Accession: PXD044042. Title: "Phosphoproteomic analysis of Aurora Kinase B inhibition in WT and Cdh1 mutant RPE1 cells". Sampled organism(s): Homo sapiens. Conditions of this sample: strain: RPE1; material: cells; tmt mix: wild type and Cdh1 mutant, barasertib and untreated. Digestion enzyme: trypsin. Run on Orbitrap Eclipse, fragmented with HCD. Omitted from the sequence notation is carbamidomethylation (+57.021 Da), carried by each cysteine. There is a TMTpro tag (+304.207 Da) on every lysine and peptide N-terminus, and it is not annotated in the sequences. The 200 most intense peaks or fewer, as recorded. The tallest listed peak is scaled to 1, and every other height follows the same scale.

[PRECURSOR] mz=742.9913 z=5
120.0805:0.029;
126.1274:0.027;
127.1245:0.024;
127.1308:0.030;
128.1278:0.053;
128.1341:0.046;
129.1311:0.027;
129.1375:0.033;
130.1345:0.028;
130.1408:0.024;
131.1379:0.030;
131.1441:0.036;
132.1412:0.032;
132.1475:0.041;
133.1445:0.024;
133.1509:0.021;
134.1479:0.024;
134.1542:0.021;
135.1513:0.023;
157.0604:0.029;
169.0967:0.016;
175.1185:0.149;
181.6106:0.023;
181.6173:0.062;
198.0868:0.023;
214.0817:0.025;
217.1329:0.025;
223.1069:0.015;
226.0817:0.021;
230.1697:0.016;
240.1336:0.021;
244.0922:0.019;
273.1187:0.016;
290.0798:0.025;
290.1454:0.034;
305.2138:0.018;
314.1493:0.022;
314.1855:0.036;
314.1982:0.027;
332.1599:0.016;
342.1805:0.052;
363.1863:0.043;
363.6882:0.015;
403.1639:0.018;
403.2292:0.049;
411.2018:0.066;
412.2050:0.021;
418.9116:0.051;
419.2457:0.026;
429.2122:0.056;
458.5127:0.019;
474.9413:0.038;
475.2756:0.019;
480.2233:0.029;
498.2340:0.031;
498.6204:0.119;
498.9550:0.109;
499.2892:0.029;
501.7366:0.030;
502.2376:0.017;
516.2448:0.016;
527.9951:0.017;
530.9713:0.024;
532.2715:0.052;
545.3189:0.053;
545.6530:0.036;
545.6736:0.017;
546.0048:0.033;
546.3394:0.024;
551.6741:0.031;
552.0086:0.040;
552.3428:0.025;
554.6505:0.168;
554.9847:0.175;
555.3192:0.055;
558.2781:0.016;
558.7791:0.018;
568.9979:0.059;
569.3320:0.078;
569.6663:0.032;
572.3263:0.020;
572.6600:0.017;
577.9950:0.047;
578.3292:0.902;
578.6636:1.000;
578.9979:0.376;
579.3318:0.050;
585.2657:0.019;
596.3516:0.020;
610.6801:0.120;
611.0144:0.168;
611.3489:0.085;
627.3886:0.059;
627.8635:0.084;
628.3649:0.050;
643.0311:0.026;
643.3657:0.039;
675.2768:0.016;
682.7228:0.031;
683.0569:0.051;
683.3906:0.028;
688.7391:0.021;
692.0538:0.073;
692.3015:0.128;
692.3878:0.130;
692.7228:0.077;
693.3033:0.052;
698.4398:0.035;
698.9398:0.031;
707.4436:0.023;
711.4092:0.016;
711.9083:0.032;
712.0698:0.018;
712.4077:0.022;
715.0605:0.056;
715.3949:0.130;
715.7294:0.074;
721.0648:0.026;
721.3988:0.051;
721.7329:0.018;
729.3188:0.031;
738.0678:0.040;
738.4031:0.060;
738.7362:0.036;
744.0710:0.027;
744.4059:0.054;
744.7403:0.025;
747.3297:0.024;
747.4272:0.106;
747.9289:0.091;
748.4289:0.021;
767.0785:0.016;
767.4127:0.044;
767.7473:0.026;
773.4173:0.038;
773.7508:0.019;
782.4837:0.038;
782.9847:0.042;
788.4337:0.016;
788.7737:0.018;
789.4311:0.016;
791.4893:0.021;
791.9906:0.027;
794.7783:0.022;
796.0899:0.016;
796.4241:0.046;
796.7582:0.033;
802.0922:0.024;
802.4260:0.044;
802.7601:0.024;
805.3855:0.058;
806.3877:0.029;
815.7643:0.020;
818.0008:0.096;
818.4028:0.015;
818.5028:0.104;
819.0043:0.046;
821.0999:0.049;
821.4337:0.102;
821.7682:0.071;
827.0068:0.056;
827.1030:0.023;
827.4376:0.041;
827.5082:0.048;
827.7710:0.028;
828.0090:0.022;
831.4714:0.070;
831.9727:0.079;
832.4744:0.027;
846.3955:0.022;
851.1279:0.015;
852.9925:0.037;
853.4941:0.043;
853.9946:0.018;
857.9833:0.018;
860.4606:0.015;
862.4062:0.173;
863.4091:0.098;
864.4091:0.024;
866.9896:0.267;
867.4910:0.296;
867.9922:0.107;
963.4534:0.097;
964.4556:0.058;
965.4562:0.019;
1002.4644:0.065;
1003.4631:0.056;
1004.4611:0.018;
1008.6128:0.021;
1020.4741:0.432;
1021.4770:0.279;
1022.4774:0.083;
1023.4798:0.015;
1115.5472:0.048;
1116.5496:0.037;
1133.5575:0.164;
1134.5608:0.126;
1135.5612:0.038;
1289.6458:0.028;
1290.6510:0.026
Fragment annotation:
| m/z | ion |
|---|---|
| 578.6636 | b11(3+)+i |
| 578.3292 | b11(3+) |
| 1020.4741 | y9 |
| 578.9979 | b11(3+)+2i |
| 867.4910 | b11(2+)+i |
| 1021.4770 | y9+i |
| 866.9896 | b11(2+) |
| 554.9847 | b10(3+)+i |
| 862.4062 | y7 |
| 611.0144 | b12(3+)+i |
| 554.6505 | b10(3+) |
| 1133.5575 | y10 |
| 175.1185 | y1 |
| 692.3878 | b14(3+)+i |
| 692.3015 | y5 |
| 1134.5608 | y10+i |
| 610.6801 | b12(3+) |
| 498.6204 | b8(3+) |
| 498.9550 | b8(3+)+i |
| 867.9922 | b11(2+)+2i |
| 747.4272 | b8(2+) |
| 818.5028 | b11-H3PO4(2+)+i |
| 863.4091 | y7+i |
| 963.4534 | y8 |
| 818.0008 | b11-H3PO4(2+) |
| 747.9289 | b8(2+)+i |
| 611.3489 | b12(3+)+2i |
| 627.8635 | b5(2+) |
| 1022.4774 | y9+2i |
| 831.9727 | b10(2+)+i |
| 692.7228 | b14(3+)+2i |
| 692.0538 | b14(3+) |
| 831.4714 | b10(2+) |
| 1002.4644 | y9-H2O |
| 627.3886 | b3-H3PO4 |
| 964.4556 | y8+i |
| 805.3855 | y6 |
| 429.2122 | int(PPFS) |
| 1003.4631 | y9-H2O+i |
| 555.3192 | b10(3+)+2i |
| 128.1278 | reporter ion |
| 693.3033 | y5+i |
| 532.2715 | y4 |
| 342.1805 | int(PPF) |
| 721.3988 | b15(3+)+i |
| 418.9116 | b5(3+) |
| 579.3318 | b11(3+)+3i |
| 628.3649 | b5(2+)+i |
| 403.2292 | y3 |
| 1115.5472 | y10-H2O |
| 128.1341 | reporter ion |
| 819.0043 | b11-H3PO4(2+)+2i |
| 363.1863 | b3(2+) |
| 782.9847 | b10-H3PO4(2+)+i |
| 827.4376 | b19(3+)+i |
| 132.1475 | reporter ion |
| 643.3657 | b13(3+)+i |
| 1135.5612 | y10+2i |
| 474.9413 | b7(3+) |
| 782.4837 | b10-H3PO4(2+) |
| 1116.5496 | y10-H2O+i |
| 131.1441 | reporter ion |
| 698.4398 | b8-H3PO4(2+) |
| 290.1454 | y2 |
| 129.1375 | reporter ion |
| 132.1412 | reporter ion |
| 711.9083 | b7(2+) |
| 698.9398 | b8-H3PO4(2+)+i |
| 501.7366 | y9-H2O(2+) |
| 131.1379 | reporter ion |
| 127.1308 | reporter ion |
| 806.3877 | y6+i |
| 499.2892 | b8(3+)+2i |
| 120.0805 | immonium F |
| 827.7710 | b19(3+)+2i |
| 130.1345 | reporter ion |
| 1289.6458 | y12 |
| 129.1311 | reporter ion |
| 126.1274 | reporter ion |
| 832.4744 | b10(2+)+2i |
| 314.1982 | b3-H3PO4(2+) |
| 1290.6510 | y12+i |
| 643.0311 | b13(3+) |
| 419.2457 | b5(3+)+i |
| 721.0648 | b15(3+) |
| 290.0798 | int(CE) |
| 134.1479 | reporter ion |
| 127.1245 | reporter ion |
| 530.9713 | b9(3+) |
| 130.1408 | reporter ion |
| 864.4091 | y7+2i |
| 133.1445 | reporter ion |
| 827.1030 | b19(3+) |
| 135.1513 | reporter ion |
| 712.4077 | b7(2+)+i |
| 314.1493 | int(PFS-H2O) |
| 748.4289 | b8(2+)+2i |
| 240.1336 | int(PAA) |
| 133.1509 | reporter ion |
| 134.1542 | reporter ion |
| 475.2756 | b7(3+)+i |
| 965.4562 | y8+2i |
| 558.7791 | y10-H2O(2+)+i |
| 721.7329 | b15(3+)+2i |
| 305.2138 | whole tag |
| 857.9833 | b11-H2O(2+) |
| 1004.4611 | y9-H2O+2i |
| 403.1639 | int(LCE) |
| 502.2376 | y9-H2O(2+)+i |
| 273.1187 | y2-NH3 |
| 516.2448 | int(LCEL) |
| 558.2781 | y10-H2O(2+) |
| 169.0967 | int(PA) |
| 332.1599 | int(PFS) |
| 675.2768 | y5-NH3 |
| 1023.4798 | y9+3i |
| 363.6882 | b3(2+)+i |
Peptide: PRS(ph)PKPAAPAAPPFSSSSGVLGTGLCELDR (very strong, 99%)
Mods: phosphorylation on S3 | Precursor mass error: +1.4 ppm | Share of listed intensity explained: 77% | Backbone bonds with an ion: 23 of 29 | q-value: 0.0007 | Protein's organism: Homo sapiens | Stretches of unproven order: P1-S3, P4-K5, P6-A7